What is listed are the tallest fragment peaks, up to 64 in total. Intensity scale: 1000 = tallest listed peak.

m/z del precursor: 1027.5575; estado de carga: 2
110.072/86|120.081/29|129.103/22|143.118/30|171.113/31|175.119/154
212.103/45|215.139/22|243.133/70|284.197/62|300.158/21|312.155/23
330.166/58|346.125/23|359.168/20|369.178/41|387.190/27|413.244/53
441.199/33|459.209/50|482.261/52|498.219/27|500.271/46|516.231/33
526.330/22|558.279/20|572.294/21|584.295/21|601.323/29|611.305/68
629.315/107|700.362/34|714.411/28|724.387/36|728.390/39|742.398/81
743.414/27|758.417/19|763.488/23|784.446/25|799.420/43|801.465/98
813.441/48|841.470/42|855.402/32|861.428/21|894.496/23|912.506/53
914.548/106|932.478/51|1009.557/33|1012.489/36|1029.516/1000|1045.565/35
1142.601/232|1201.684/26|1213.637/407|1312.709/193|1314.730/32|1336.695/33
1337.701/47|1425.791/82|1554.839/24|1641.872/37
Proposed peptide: GIIESELVAIPAMQQALDR (99%)
Modifications: none
Formula: C89H152N24O29S
Precursor mass error: +6.2 ppm
Intensity explained: 72%
Bonds covered: 11 of 18
Neutral mass: 2053.100 Da
Residues whose order the peaks leave open: G1-I2, P11-A12, M13-D18
Identified fragments:
1029.516 → y(9)
1213.637 → y(11)
1142.601 → y(10)
1312.709 → y(12)
175.119 → y(1)
629.315 → b(6)
1425.791 → y(13)
742.398 → b(7)
243.133 → int IE
611.305 → b(6)-18
284.197 → b(3)
330.166 → int IES
413.244 → b(4)
912.506 → b(9)
482.261 → b(5)-18
459.209 → int IESE
500.271 → b(5)
841.470 → b(8)
1641.872 → y(15)
1012.489 → y(9)-17
724.387 → b(7)-18
171.113 → b(2)
143.118 → a(2)
601.323 → a(6)
1554.839 → y(14)
894.496 → b(9)-18
346.125 → int ESE
312.155 → int IES-18
215.139 → int IE-28
861.428 → y(7)
300.158 → int ALD

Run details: Cleavage enzyme: trypsin. Acquired on Q Exactive.